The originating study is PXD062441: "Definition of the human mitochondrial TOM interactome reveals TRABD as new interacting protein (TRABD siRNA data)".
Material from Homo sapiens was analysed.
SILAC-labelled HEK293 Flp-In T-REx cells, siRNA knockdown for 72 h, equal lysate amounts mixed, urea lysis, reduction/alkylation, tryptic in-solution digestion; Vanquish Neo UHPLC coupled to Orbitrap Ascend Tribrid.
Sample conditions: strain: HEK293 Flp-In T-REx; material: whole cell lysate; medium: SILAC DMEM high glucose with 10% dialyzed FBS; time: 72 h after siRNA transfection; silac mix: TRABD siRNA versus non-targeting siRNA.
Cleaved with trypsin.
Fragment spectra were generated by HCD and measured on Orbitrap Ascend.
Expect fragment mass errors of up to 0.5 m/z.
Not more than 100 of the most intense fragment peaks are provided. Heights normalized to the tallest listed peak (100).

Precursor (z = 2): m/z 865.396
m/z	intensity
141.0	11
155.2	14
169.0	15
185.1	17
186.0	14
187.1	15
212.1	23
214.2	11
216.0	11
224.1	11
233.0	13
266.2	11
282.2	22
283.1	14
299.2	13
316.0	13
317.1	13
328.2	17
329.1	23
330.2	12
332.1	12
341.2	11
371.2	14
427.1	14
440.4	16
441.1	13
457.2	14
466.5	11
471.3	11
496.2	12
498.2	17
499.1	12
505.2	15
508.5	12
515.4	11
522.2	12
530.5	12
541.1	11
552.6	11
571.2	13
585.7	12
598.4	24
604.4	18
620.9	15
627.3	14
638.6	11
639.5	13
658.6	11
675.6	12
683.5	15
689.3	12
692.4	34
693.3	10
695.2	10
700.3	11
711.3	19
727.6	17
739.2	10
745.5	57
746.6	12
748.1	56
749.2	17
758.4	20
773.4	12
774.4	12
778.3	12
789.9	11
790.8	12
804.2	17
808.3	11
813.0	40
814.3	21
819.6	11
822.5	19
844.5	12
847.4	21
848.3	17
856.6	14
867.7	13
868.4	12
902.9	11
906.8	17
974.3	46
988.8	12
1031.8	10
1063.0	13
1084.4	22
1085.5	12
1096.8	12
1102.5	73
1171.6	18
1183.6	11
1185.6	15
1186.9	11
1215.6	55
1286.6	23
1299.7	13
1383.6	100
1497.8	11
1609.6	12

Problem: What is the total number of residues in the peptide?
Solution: It contains 14 residues.

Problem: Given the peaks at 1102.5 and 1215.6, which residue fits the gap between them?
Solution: Peak-to-peak difference 113.1; matches leucine or isoleucine (L/I), residue mass 113.1.

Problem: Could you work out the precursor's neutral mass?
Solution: 1728.777 Da, calculated as (m/z − 1.00728) × 2.

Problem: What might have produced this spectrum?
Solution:
- MTNPAIQNDFSYYR[+10.0083] 0.99

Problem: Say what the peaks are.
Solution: 185.1 = y(1)+ | 598.4 = y(4)+ | 745.5 = y(5)+ | 974.3 = y(7)+ | 1102.5 = y(8)+ | 1215.6 = y(9)+ | 1286.6 = y(10)+ | 1383.6 = y(11)+ | 692.4 = y(11)++ | 1497.8 = y(12)+ | 233.0 = b(2)+ | 329.1 = b(3)-H2O+ | 427.1 = b(4)-NH3+ | 498.2 = b(5)-NH3+ | 856.6 = precursor-H2O++ | 746.6 = y(5)+ isotope

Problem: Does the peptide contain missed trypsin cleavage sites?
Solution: There are none.

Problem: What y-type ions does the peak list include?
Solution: y1, y4, y5, y7, y8, y9, y10, y11 and y12.

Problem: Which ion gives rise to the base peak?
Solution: The peak at m/z 1383.6 comes from y(11)+, that is, the last 11 residues (PAIQNDFSYYR), charge 1+.